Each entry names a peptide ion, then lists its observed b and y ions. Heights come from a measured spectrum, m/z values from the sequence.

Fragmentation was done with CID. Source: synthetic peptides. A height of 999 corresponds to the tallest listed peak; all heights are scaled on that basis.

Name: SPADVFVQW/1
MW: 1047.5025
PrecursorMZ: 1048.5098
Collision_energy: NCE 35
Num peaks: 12
333.156 20 y2
371.156 60 b4
432.224 20 y3
470.225 140 b5
579.293 100 y4
617.293 450 b6
678.361 50 y5
716.361 949 b7
793.388 60 y6
844.420 999 b8
864.425 40 y7
961.478 80 y8

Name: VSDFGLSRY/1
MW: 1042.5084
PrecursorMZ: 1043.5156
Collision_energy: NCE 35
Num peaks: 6
595.320 20 y5
619.309 10 b6
706.341 10 b7
742.388 999 y6
857.415 40 y7
862.442 80 b8

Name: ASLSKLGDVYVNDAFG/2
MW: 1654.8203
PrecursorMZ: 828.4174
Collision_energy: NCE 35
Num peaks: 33
272.160 23 b3
294.145 23 y3
359.193 34 b4
409.172 23 y4
487.287 80 b5
517.779 34 b10(2+)
523.215 149 y5
567.314 46 b11(2+)
600.372 253 b6
622.283 218 y6
624.335 69 b12(2+)
649.325 69 y12(2+)
657.393 115 b7
681.849 126 b13(2+)
692.841 92 y13(2+)
717.367 413 b14(2+)
749.383 184 y14(2+)
772.420 299 b8
785.346 976 y7
790.901 482 b15(2+)
792.899 161 y15(2+)
871.488 999 b9
884.415 103 y8
999.442 34 y9
1034.552 436 b10
1056.463 172 y10
1133.620 562 b11
1169.547 149 y11
1247.663 115 b12
1297.642 46 y12
1362.690 80 b13
1384.674 23 y13
1433.727 149 b14

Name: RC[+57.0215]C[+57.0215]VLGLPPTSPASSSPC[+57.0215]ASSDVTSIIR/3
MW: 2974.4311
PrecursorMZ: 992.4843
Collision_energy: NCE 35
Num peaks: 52
488.319 20 y4
577.794 30 b10(2+)
589.367 20 y5
621.310 10 b11(2+)
653.327 120 y12(2+)
669.836 20 b12(2+)
688.435 20 y6
689.322 50 b5
696.843 30 y13(2+)
705.355 20 b13(2+)
740.359 20 y14(2+)
746.344 20 b6
748.871 20 b14(2+)
783.875 40 y15(2+)
792.387 20 b15(2+)
803.462 30 y7
819.394 20 y16(2+)
835.903 100 b16(2+)
859.428 599 b7
867.920 90 y17(2+)
884.429 30 b17(2+)
890.494 50 y8
911.436 80 y18(2+)
956.480 20 b8
961.960 80 y19(2+)
964.445 50 b18(2+)
977.526 60 y9
1010.486 20 y20(2+)
1043.479 20 b20(2+)
1048.563 30 y10
1053.533 30 b9
1059.013 999 y21(2+)
1086.995 40 b21(2+)
1115.555 20 y22(2+)
1144.065 10 y23(2+)
1144.509 80 b22(2+)
1154.581 30 b10
1194.043 20 b23(2+)
1200.607 20 y24(2+)
1208.594 20 y11
1241.613 60 b11
1288.083 30 b25(2+)
1305.647 160 y12
1330.157 10 y26(2+)
1338.666 20 b12
1344.625 30 b26(2+)
1392.679 30 y13
1409.703 10 b13
1479.711 10 y14
1496.735 10 b14
1670.799 30 b16
1734.833 10 y17

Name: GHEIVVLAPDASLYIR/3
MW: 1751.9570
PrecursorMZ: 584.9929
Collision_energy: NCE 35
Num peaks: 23
288.203 20 y2
374.721 70 b7(2+)
410.240 240 b8(2+)
451.266 80 y3
458.766 60 b9(2+)
467.753 999 y8(2+)
503.272 90 y9(2+)
516.280 20 b10(2+)
551.798 40 b11(2+)
559.814 20 y10(2+)
564.350 30 y4
595.314 10 b12(2+)
635.351 40 b6
651.382 90 y5
722.420 20 y6
733.388 50 b14(2+)
748.435 100 b7
789.930 40 b15(2+)
819.472 370 b8
837.446 20 y7
916.525 10 b9
934.499 290 y8
1005.536 10 y9

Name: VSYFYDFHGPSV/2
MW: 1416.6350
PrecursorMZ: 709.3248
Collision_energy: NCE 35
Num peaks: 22
302.171 20 y3
350.171 70 b3
359.193 40 y4
379.677 10 y7(2+)
496.251 100 y5
497.239 130 b4
534.743 30 y9(2+)
607.269 60 b10(2+)
616.275 979 y10(2+)
643.320 230 y6
650.785 190 b11(2+)
660.303 260 b5
758.347 500 y7
775.330 90 b6
921.410 999 y8
922.398 390 b7
1059.457 80 b8
1068.479 559 y9
1116.479 30 b9
1231.542 260 y10
1300.563 20 b11
1318.574 60 y11

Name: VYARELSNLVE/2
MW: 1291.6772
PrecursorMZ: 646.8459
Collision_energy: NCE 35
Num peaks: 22
247.129 60 y2
263.139 10 b2
360.213 30 y3
467.243 40 b8(2+)
474.256 60 y4
480.261 20 y8(2+)
490.277 30 b4
515.780 150 y9(2+)
523.785 709 b9(2+)
561.288 80 y5
573.319 999 b10(2+)
597.312 60 y10(2+)
619.320 150 b5
674.372 30 y6
732.404 140 b6
803.415 60 y7
819.436 60 b7
933.479 90 b8
959.516 10 y8
1030.553 30 y9
1046.563 400 b9
1145.631 110 b10

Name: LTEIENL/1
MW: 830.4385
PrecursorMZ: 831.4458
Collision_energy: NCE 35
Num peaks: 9
246.145 31 y2
344.182 270 b3
375.187 135 y3
457.266 385 b4
488.271 219 y4
586.308 780 b5
617.314 166 y5
700.351 999 b6
718.362 270 y6

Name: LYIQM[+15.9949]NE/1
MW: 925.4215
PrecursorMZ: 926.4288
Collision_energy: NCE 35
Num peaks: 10
262.103 30 y2
277.155 80 b2
390.239 120 b3
409.139 659 y3
518.297 230 b4
537.197 739 y4
650.281 999 y5
665.333 839 b5
779.376 799 b6
813.345 70 y6